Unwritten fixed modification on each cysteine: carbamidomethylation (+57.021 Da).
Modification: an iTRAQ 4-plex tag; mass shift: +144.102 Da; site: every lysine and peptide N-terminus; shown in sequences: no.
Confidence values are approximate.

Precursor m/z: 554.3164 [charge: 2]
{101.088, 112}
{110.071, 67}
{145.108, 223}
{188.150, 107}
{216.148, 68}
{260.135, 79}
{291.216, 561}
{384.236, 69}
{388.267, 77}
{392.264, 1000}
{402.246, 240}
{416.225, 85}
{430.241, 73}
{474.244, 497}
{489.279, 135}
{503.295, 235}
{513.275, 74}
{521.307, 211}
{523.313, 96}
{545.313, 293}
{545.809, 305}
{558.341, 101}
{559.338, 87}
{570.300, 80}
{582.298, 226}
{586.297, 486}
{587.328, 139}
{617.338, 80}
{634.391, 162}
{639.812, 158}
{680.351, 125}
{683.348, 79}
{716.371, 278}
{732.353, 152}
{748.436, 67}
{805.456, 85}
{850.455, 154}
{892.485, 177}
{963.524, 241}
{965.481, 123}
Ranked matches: {"ASGNLETK": "99%"}
Modified residues: only the fixed ones | Calculated mass: 1106.6175 Da | Precursor error: +0.7 ppm | Matched intensity: 59% | Source protein: Non-selective voltage-gated ion channel VDAC3 (VDAC3, Q9Y277) | Species: Homo sapiens
Labelled peaks: 145.11 (whole tag), 188.15 (a1), 216.15 (b1), 291.22 (y1), 392.26 (y2), 474.24 (b4), 503.30 (y3-H2O), 521.31 (y3), 545.31 (prec-H2O 2+), 545.81 (prec-NH3 2+), 570.30 (b5-NH3), 587.33 (b5), 634.39 (y4), 716.37 (b6), 748.44 (y5), 805.46 (y6), 892.49 (y7)

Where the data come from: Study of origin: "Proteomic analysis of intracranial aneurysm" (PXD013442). The sample was obtained from Homo sapiens. Recorded for this sample: material: brain vessel tissue; groups in itraq mix: control and three intracranial aneurysm subgroups (pooled). The proteins were cleaved with trypsin. Acquired on LTQ Orbitrap with HCD.